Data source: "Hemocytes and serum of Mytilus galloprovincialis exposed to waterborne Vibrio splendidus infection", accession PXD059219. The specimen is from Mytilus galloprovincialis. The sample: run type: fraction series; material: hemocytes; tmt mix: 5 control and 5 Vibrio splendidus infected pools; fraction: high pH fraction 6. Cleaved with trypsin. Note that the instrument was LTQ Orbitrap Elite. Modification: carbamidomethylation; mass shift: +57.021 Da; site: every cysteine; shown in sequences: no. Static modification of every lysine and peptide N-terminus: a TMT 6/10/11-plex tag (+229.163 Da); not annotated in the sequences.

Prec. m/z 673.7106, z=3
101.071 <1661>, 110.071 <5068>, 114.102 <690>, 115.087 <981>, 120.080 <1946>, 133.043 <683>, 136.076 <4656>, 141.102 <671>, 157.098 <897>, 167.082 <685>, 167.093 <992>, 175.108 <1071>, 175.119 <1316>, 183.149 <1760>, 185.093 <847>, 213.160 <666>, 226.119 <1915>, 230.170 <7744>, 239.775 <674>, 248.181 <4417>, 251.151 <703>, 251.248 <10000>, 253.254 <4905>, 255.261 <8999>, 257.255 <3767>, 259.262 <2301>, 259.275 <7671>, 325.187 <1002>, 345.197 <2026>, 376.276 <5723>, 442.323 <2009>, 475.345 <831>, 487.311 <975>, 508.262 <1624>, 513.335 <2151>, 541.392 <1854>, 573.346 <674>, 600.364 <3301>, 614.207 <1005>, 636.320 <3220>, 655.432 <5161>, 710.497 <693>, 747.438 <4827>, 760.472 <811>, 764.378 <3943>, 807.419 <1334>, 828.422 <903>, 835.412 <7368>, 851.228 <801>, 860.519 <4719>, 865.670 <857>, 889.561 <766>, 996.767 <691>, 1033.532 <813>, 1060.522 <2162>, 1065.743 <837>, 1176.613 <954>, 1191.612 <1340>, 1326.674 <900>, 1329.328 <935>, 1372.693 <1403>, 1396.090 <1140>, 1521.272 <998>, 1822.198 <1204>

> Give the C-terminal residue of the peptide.
Lysine [K].

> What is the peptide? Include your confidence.
N(+0.98)YQQAPQVLFSHK (very high)

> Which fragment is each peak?
  101.071 Imm-Q
  110.071 Imm-H
  120.080 Imm-F
  136.076 Imm-Y
  230.170 whole tag
  325.187 int(PQV)
  345.197 b1
  376.276 y1
  508.262 b2
  513.335 y2
  600.364 y3
  636.320 b3
  747.438 y4
  764.378 b4
  807.419 a5
  835.412 b5
  860.519 y5
  1060.522 b7

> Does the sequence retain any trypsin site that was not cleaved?
Count: 0.